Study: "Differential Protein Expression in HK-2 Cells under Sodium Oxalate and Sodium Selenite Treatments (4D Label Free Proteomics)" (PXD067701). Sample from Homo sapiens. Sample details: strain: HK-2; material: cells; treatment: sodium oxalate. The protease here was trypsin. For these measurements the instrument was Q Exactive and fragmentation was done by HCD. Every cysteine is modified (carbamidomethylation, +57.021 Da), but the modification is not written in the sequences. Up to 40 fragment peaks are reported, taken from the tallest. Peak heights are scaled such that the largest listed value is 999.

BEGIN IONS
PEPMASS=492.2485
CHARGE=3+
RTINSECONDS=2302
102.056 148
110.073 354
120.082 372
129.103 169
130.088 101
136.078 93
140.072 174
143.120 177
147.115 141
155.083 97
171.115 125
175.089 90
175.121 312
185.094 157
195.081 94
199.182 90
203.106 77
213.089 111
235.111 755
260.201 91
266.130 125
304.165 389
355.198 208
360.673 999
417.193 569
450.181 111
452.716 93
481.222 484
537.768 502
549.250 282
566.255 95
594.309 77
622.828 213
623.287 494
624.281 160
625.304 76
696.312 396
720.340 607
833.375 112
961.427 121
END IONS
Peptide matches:
1) ETGLLGAHFVCDR, 99%
Mass error: +13.7 ppm | Intensity explained: 48% | Cleavages seen: 10 of 12 | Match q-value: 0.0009 | From protein: Cytochrome b-c1 complex subunit 1, mitochondrial (UQCRC1, P31930) | Position in protein: 350-362 | Taxon: Homo sapiens | Precursor neutral mass: 1473.724 Da
Ions assigned: 102.056 a1 | 110.073 Imm-H | 120.082 Imm-F | 143.120 internal-GL-CO | 171.115 internal-GL | 175.121 y1 | 203.106 a2 | 213.089 b2-H2O | 266.130 internal-GAH | 417.193 y6++ | 450.181 y3 | 452.716 y7++ | 481.222 y8++ | 537.768 y9++ | 549.250 y4 | 594.309 y10++ | 622.828 y11++ | 696.312 y5 | 833.375 y6 | 961.427 y8